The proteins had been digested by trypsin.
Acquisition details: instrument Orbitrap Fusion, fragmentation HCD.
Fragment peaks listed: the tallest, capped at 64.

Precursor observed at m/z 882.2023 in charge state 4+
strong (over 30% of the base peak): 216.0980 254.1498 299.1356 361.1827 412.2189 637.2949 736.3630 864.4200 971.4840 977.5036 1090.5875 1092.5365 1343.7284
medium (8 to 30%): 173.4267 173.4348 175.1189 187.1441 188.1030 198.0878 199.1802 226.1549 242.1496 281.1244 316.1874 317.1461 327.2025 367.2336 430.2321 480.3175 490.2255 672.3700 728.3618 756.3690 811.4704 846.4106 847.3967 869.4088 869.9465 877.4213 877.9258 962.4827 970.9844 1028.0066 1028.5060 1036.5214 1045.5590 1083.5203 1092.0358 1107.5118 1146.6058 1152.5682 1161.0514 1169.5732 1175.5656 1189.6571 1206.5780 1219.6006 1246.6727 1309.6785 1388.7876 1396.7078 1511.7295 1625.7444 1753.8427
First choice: NTTIPTKKEQVFSTYSDNQPGVLIQVFEGER
Reliability: almost certain
Mods: none
Molecular formula: C156H245N41O52
Intensity explained: 78%
Precursor neutral mass: 3524.780 Da
Matched peaks: 175.12 (y1), 188.10 (a2), 198.09 (b2-H2O), 216.10 (b2), 242.15 (internal IQ), 254.15 (internal PGV), 299.14 (b3-H2O), 316.19 (internal TTI), 317.15 (b3), 327.20 (internal PTK), 361.18 (y3), 367.23 (internal PGVL), 412.22 (b4-H2O), 430.23 (b4), 480.32 (internal PGVLI), 490.23 (y4), 637.29 (y5), 672.37 (y12(2+)), 728.36 (b19(3+)), 736.36 (y6), 846.41 (y7-H2O), 847.40 (y7-NH3), 864.42 (y7), 869.95 (b15(2+)), 970.98 (b17(2+)), 971.48 (b17(2+) M+1), 977.50 (y8), 1028.01 (b18(2+)), 1028.51 (b18(2+) M+1), 1083.52 (b19-NH3(2+)), 1090.59 (y9), 1092.04 (b19(2+)), 1092.54 (b19(2+) M+1), 1189.66 (y10), 1246.67 (y11), 1343.73 (y12)